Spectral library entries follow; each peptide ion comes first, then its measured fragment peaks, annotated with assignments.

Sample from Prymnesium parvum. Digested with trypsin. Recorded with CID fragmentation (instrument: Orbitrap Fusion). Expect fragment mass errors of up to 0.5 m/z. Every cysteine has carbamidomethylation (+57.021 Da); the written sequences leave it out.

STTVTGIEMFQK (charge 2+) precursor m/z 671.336
254.1 / 122
272.2 / 180 "b3-H2O"
275.2 / 46 "y2"
290.1 / 43 "b3"
343.2 / 44
361.2 / 35 "a4"
371.2 / 256 "b4-H2O"
389.2 / 106 "b4"
422.2 / 195 "y3"
436.2 / 42
454.2 / 127
472.3 / 190 "b5-H2O"
490.2 / 216 "b5"
511.3 / 53
529.2 / 80 "b6-H2O"
547.2 / 51 "b6"
553.3 / 330 "y4"
568.3 / 257 "y10-H2O^2"
577.3 / 185 "y10^2"
624.3 / 108
640.2 / 60
642.4 / 146 "b7-H2O"
653.4 / 591
660.4 / 153 "b7"
662.4 / 362 "parent-H2O^2"
682.3 / 514 "y5"
753.5 / 47
771.4 / 93 "b8-H2O"
789.5 / 106 "b8"
795.5 / 195 "y6"
852.5 / 859 "y7"
902.4 / 67 "b9-H2O"
920.4 / 83 "b9"
953.6 / 999 "y8"
1049.5 / 58 "b10-H2O"
1052.6 / 151 "y9"
1067.6 / 60 "b10"
1153.6 / 139 "y10"
1177.5 / 44 "b11-H2O"
1195.6 / 151 "b11"
Est. probability: 99%